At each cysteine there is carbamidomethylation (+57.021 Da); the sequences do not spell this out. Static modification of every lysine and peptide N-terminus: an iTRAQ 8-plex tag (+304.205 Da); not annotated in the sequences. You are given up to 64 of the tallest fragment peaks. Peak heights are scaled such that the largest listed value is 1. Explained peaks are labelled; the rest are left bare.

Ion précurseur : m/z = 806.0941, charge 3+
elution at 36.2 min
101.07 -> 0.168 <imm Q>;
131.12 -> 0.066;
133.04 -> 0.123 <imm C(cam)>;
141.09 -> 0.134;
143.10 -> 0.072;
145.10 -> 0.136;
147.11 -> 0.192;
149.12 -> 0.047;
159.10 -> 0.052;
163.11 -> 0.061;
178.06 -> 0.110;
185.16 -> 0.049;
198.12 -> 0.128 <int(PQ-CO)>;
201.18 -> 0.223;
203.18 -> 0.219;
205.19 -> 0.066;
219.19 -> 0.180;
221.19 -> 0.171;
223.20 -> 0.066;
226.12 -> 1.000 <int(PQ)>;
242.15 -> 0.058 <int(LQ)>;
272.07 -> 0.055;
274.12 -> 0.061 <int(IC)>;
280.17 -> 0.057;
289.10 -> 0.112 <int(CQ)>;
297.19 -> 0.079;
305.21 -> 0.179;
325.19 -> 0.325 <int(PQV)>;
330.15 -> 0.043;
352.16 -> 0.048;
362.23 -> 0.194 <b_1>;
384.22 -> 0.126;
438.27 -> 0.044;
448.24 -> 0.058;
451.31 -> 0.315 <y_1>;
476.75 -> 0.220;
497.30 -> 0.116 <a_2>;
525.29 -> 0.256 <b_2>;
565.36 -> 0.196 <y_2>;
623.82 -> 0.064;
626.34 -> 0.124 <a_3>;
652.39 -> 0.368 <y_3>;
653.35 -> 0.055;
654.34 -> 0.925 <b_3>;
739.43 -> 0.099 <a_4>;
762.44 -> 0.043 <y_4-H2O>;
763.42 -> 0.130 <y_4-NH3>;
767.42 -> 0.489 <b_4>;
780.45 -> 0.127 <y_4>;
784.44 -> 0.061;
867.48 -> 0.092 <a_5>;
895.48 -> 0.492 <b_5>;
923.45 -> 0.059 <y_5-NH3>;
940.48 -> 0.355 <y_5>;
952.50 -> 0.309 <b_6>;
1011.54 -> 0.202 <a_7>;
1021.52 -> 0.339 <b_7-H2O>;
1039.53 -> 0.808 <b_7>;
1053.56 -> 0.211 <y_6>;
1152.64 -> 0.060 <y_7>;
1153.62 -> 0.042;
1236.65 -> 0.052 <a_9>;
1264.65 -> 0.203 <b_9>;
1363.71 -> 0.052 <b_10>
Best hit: GYELQGSPQVICQSNK
Certainty: confident
Alternative assignments: none found
PTMs: only the fixed ones
Formula: C90[13C]14H170N28[15N]2O33S
Calculated monoisotopic mass: 2415.2678 Da
Precursor mass error: -3.0 ppm
Bond coverage: 14 of 15
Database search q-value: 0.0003
Measured neutral mass: 2415.260 Da
Order not fixed by the main ion series: P8-Q9

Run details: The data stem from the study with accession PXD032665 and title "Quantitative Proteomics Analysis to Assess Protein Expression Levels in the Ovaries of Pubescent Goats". Organism of origin: Capra hircus. The protease used was trypsin. Which instrument? Q Exactive HF.